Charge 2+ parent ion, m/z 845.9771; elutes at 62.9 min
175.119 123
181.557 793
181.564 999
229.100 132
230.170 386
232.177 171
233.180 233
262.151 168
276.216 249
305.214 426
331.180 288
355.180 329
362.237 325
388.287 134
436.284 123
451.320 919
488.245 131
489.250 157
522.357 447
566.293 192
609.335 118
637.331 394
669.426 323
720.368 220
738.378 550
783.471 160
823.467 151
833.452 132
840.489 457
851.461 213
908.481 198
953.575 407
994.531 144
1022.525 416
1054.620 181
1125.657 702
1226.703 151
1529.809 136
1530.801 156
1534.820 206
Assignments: 451.320 = y(1), 522.357 = y(2), 669.426 = y(3), 783.471 = y(4), 840.489 = y(5), 953.575 = y(6), 1054.620 = y(7), 1125.657 = y(8), 1226.703 = y(9), 362.237 = b(1), 566.293 = b(3), 637.331 = b(4), 738.378 = b(5), 851.461 = b(6), 908.481 = b(7), 1022.525 = b(8), 823.467 = y(5)-NH3, 720.368 = b(5)-H2O, 833.452 = b(6)-H2O, 609.335 = a(4), 994.531 = a(8), 305.214 = whole tag
Rank 1: [TMTpro]-GCTATLGNFAK[TMTpro] [99%]
PTMs: a TMTpro tag on the N-terminus and a TMTpro tag on K11 | Chemical formula: C62[13C]14H125N15[15N]4O21S | Mass error: +1.6 ppm | Protein match: Small ribosomal subunit protein uS5 (RPS2, P15880) | Position in protein: 228-238 | Measured neutral mass: 1689.940 Da

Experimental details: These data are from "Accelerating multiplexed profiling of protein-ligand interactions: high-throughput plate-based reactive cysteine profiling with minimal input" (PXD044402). This sample is of Homo sapiens origin. The study develops a plate-based, low-input, 18-plex TMT reactive cysteine profiling platform and uses it to screen electrophile libraries and covalent drugs for cysteine engagement in native human cell proteomes. Compound-treated lysates are labelled with a desthiobiotin iodoacetamide probe, multiplexed with TMT, enriched on streptavidin and analysed by LC-MS/MS. Experimental condition: strain: HEK293T; material: cell lysate; extract: DBIA-labelled cysteine peptides, streptavidin enrichment. Proteolysis: trypsin. Mass spectrometer: Orbitrap Eclipse. Fragmentation method: HCD.